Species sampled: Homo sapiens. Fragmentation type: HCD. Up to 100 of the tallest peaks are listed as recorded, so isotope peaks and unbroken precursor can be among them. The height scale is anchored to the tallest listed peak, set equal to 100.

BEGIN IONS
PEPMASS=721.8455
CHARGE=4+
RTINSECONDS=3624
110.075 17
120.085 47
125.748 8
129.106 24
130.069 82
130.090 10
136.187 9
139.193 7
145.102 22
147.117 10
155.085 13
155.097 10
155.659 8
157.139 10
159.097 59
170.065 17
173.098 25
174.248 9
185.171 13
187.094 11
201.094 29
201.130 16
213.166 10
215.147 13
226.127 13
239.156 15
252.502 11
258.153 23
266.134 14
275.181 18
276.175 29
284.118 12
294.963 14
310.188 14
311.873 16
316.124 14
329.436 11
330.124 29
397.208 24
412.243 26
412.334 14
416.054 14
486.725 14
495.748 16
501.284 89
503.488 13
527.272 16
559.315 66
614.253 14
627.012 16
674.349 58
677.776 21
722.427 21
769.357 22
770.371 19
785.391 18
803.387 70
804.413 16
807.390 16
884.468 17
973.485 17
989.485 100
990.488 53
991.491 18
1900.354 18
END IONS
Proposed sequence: YGREDVKM(+15.99)VGEKC(+57.02)DVLWEDFHQK
Posterior probability: 60%
Next best: another sequence or form [40%]
Marked peaks: none